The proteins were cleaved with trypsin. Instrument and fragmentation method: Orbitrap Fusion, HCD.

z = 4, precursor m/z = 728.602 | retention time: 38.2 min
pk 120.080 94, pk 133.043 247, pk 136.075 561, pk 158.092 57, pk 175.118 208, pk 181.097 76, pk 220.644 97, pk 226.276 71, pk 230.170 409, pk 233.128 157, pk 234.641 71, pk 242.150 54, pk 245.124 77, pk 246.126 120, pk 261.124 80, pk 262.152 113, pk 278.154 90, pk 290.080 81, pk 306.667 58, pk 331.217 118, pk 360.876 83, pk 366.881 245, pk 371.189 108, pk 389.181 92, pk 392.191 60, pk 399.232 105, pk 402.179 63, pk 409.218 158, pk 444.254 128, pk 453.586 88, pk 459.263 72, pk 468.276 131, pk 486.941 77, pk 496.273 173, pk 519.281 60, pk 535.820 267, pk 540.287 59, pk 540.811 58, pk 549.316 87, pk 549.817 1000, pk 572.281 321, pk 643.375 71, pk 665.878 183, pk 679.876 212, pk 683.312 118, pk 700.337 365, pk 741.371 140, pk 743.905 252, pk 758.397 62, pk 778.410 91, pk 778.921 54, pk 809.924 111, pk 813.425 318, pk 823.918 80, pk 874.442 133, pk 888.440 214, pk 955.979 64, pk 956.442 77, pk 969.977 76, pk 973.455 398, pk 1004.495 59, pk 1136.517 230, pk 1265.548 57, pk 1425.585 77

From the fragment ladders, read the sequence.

Taking the precursor at m/z 728.602 with its charge of 4+, we get a neutral mass of 2910.379 Da.

Here is the y series, read from the C-terminus and starting from water plus a proton (19.018):
y1 175.118: +156.100 = R
y2 262.152: +87.034 = S
y3 409.218: +147.066 = F
y4 572.281: +163.063 = Y
y5 700.337: +128.056 = Q
y6 813.425: +113.088 = L/I
y7 973.455: +160.030 = C(+57.02)
y8 1136.517: +163.062 = Y
y9 1265.548: +129.031 = E
y10 1425.585: +160.037 = C(+57.02)
From the last y ion up to MH+: 1485.80 = an unresolved gap

b-ion series, N-terminus onward, starting at 1.007 (a proton):
b1 331.217: +330.210 = T with the terminal +229.16
b2 468.276: +137.059 = H
b(n) 741.371: +273.095 = a gap, perhaps C(+57.02) + L/I, or S + W

From b 741.371, y 1425.585 and the neutral mass: 745.44 = an unresolved gap

What the steps support is (tmt)-TH{273.095}{745.44}C(cam)EYC(cam)LQYFSR; they leave the rest open. I and L are not distinguished.

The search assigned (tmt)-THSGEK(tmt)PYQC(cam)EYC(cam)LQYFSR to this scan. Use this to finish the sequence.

- SGE: calculated 273.096, observed 273.095
- K(tmt)PYQ: calculated 745.433, observed 745.44
Peptide mass: 2910.383 Da (calculated).

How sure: 99%
Marked peaks:
ion	m/z
immonium F	120.080
immonium C(cam)	133.043
immonium Y	136.075
y(1)-NH3	158.092
y(1)	175.118
intact tag	230.170
internal PY-CO	233.128
b(2)++	234.641
internal LQ	242.150
y(2)-NH3	245.124
internal PY	261.124
y(2)	262.152
b(3)++	278.154
internal C(cam)E	290.080
b(4)++	306.667
b(1)	331.217
b(6)+++	366.881
b(5)++	371.189
internal PYQ	389.181
y(3)-NH3	392.191
b(7)+++	399.232
internal C(cam)LQ	402.179
y(3)	409.218
b(8)+++	453.586
b(2)	468.276
b(9)+++	496.273
b(6)-H2O++	540.811
b(6)++	549.817
y(4)	572.281
b(8)++	679.876
y(5)-NH3	683.312
y(5)	700.337
b(5)	741.371
b(9)++	743.905
y(6)	813.425
b(10)++	823.918
b(11)++	888.440
b(12)++	969.977
y(7)	973.455
y(8)	1136.517
y(9)	1265.548
y(10)	1425.585